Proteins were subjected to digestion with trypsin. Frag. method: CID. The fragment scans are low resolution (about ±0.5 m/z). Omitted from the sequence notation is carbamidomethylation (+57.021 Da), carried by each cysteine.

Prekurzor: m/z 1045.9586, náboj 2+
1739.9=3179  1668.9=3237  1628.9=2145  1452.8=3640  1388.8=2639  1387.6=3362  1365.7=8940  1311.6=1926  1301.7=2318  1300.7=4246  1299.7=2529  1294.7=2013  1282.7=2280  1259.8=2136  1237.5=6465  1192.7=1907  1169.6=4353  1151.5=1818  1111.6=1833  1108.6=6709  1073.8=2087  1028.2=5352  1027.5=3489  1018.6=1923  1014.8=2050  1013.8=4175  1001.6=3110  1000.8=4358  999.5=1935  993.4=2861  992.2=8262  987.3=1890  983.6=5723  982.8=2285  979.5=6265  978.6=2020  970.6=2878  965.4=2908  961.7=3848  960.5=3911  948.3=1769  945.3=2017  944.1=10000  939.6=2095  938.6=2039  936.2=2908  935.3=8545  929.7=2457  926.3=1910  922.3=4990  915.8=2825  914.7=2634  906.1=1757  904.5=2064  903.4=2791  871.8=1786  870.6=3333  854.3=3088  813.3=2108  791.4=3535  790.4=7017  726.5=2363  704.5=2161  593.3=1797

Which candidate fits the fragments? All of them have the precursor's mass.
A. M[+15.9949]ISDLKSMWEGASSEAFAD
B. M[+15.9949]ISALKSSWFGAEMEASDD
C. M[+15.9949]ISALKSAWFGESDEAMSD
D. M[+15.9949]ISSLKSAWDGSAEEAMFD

A. Per candidate, the matched b and y ions number 21 for A, 3 for B, 7 for C and 4 for D.

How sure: firm
Marked peaks: 704.5 (b6), 726.5 (y7), 854.3 (y9), 870.6 (b16^2), 944.1 (b17^2), 979.5 (b18^2), 983.6 (y10), 1108.6 (b9), 1151.5 (y11-H2O), 1169.6 (y11), 1294.7 (b11), 1300.7 (y12), 1301.7 (y12 iso1), 1365.7 (b12), 1387.6 (y13), 1452.8 (b13), 1628.9 (y15), 1668.9 (b15), 1739.9 (b16)